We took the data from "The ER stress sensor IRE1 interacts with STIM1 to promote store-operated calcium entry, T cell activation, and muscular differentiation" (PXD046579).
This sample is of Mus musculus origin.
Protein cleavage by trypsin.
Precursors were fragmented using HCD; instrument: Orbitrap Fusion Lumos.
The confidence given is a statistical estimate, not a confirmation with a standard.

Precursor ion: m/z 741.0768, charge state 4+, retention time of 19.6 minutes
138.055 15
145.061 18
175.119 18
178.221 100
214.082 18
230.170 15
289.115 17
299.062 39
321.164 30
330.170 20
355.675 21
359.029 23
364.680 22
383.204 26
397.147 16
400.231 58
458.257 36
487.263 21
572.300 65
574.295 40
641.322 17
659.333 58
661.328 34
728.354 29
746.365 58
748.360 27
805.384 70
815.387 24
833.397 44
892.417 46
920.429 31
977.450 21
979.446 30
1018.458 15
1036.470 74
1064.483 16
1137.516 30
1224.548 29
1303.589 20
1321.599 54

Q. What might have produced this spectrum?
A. [TMT6plex]-GGGGNSSSSGSGSGSGSGSPSTGSSGSSSSPGAR
Conf.: very strong, 99%

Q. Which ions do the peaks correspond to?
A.
y12	1036.47
y9	805.38
b5	572.30
b7	746.37
y4	400.23
b6	659.33
y15	1321.60
y10	892.42
b8	833.40
y6	574.30
b4	458.26
y7	661.33
b9	920.43
y11	979.45
y13	1137.52
y14	1224.55
b7-H2O	728.35
y8	748.36
y4-NH3	383.20
b8-H2O	815.39
b10	977.45
y5	487.26
y15-H2O	1303.59
y1	175.12
int SG	145.06
int NSS	289.12
b6-H2O	641.32
b11	1064.48
cleaved tag	230.17
y12-H2O	1018.46